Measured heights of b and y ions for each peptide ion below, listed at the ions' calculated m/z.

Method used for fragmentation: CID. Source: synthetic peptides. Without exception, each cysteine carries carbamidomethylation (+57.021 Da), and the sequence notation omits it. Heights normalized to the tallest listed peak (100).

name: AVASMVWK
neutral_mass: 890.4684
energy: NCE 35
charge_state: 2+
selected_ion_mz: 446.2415
ms2:
  147.113: 1  # y(1)
  171.113: 24  # b(2)
  242.150: 4  # b(3)
  282.154: 1  # y(4)^2+
  325.670: 1  # y(5)^2+
  329.182: 1  # b(4)
  333.192: 4  # y(2)
  361.189: 5  # y(6)^2+
  410.723: 2  # y(7)^2+
  432.261: 3  # y(3)
  460.222: 1  # b(5)
  559.291: 2  # b(6)
  563.301: 3  # y(4)
  650.333: 12  # y(5)
  721.370: 100  # y(6)
  745.370: 2  # b(7)
  820.439: 1  # y(7)

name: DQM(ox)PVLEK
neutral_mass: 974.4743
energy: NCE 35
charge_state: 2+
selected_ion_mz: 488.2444
ms2:
  147.113: 2  # y(1)
  244.093: 36  # b(2)
  276.155: 8  # y(2)
  293.184: 1  # y(5)^2+
  366.702: 3  # y(6)^2+
  389.239: 17  # y(3)
  391.128: 33  # b(3)
  430.731: 11  # y(7)^2+
  488.181: 1  # b(4)
  488.308: 1  # y(4)
  585.361: 100  # y(5)
  587.249: 9  # b(5)
  700.333: 8  # b(6)
  732.396: 78  # y(6)
  829.376: 11  # b(7)
  860.455: 1  # y(7)

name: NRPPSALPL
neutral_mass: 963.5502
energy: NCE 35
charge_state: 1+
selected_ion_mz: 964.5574
ms2:
  271.151: 2  # b(2)
  342.239: 1  # y(3)
  368.204: 1  # b(3)
  413.276: 1  # y(4)
  465.257: 2  # b(4)
  500.308: 1  # y(5)
  552.289: 3  # b(5)
  597.361: 3  # y(6)
  623.326: 11  # b(6)
  694.413: 100  # y(7)
  736.410: 23  # b(7)
  833.463: 12  # b(8)
  850.515: 6  # y(8)

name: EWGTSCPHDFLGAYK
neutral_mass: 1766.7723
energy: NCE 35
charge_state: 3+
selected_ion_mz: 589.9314
ms2:
  276.163: 1  # y(5)^2+
  310.176: 1  # y(2)
  316.129: 1  # b(2)
  373.151: 1  # b(3)
  381.213: 1  # y(3)
  407.211: 1  # y(7)^2+
  438.235: 8  # y(4)
  474.198: 1  # b(4)
  475.740: 5  # y(8)^2+
  478.190: 1  # b(8)^2+
  524.267: 24  # y(9)^2+
  535.703: 1  # b(9)^2+
  551.319: 1  # y(5)
  561.230: 1  # b(5)
  604.282: 22  # y(10)^2+
  609.238: 1  # b(10)^2+
  647.798: 100  # y(11)^2+
  694.290: 1  # b(12)^2+
  698.322: 18  # y(12)^2+
  698.387: 18  # y(6)
  721.261: 1  # b(6)
  726.832: 89  # y(13)^2+
  811.341: 1  # b(14)^2+
  813.414: 1  # y(7)
  819.872: 1  # y(14)^2+
  950.473: 1  # y(8)
  1047.526: 1  # y(9)

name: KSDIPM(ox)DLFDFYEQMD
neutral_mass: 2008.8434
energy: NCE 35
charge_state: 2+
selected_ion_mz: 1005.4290
ms2:
  331.161: 2  # b(3)
  393.144: 8  # y(3)
  444.245: 59  # b(4)
  522.186: 9  # y(4)
  532.260: 1  # b(9)^2+
  541.298: 2  # b(5)
  663.308: 2  # b(11)^2+
  685.250: 19  # y(5)
  688.333: 12  # b(6)
  744.839: 6  # b(12)^2+
  803.360: 17  # b(7)
  809.361: 16  # b(13)^2+
  832.318: 23  # y(6)
  873.390: 60  # b(14)^2+
  916.444: 53  # b(8)
  938.910: 74  # b(15)^2+
  947.345: 20  # y(7)
  1063.513: 61  # b(9)
  1094.414: 22  # y(8)
  1178.540: 35  # b(10)
  1207.498: 10  # y(9)
  1322.525: 4  # y(10)
  1325.608: 53  # b(11)
  1469.560: 2  # y(11)
  1488.672: 48  # b(12)
  1566.613: 100  # y(12)
  1617.714: 33  # b(13)
  1679.697: 4  # y(13)
  1745.773: 8  # b(14)
  1794.724: 1  # y(14)
  1881.756: 1  # y(15)

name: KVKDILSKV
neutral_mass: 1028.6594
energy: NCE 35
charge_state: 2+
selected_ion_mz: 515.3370
ms2:
  228.171: 8  # b(2)
  236.150: 1  # b(4)^2+
  246.181: 12  # y(2)
  280.194: 1  # y(5)^2+
  292.692: 1  # b(5)^2+
  333.213: 10  # y(3)
  337.708: 1  # y(6)^2+
  349.234: 1  # b(6)^2+
  356.266: 6  # b(3)
  392.750: 1  # b(7)^2+
  401.755: 5  # y(7)^2+
  446.297: 6  # y(4)
  451.289: 5  # y(8)^2+
  456.797: 100  # b(8)^2+
  471.293: 10  # b(4)
  559.381: 18  # y(5)
  584.377: 5  # b(5)
  674.408: 13  # y(6)
  697.461: 28  # b(6)
  784.493: 38  # b(7)
  802.503: 26  # y(7)
  901.572: 21  # y(8)
  912.588: 2  # b(8)